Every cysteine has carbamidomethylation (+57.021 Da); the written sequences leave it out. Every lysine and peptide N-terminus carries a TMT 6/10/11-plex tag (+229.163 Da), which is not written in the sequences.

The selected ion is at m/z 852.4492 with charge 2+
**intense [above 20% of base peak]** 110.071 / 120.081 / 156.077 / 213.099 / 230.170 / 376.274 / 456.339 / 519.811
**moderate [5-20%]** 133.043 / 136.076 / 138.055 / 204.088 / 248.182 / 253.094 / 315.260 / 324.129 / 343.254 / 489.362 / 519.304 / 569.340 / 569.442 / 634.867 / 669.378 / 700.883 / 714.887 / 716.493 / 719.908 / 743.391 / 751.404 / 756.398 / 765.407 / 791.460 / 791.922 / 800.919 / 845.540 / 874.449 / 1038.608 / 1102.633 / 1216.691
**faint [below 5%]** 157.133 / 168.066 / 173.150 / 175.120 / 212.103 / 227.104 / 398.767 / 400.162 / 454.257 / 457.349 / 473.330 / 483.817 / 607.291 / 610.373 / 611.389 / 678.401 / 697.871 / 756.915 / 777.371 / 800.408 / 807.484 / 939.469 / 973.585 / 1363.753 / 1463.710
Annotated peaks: 110.07 = imm. H, 120.08 = imm. F, 156.08 = y1, 213.10 = y2, 230.17 = whole tag, 315.26 = a1, 324.13 = y3-NH3, 343.25 = b1, 456.34 = b2, 716.49 = b4, 845.54 = b5, 973.59 = b6, 1102.63 = b7, 1216.69 = b8, 1363.75 = b9
Sequence: IIIFEQENFQGH (confident)
PTMs: only the fixed ones; Calculated monoisotopic mass: 1702.8882 Da; Error: -2.5 ppm; Intensity explained: 49%; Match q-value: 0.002; Termini: one end was not made by the enzyme; Stretches of unproven order: I3-F4

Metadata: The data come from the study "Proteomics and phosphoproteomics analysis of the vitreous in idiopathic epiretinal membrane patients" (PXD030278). The sample was taken from Homo sapiens. Sample conditions: material: vitreous humor. The proteins underwent trypsin digestion. Run on Orbitrap Exploris 480, fragmented with HCD.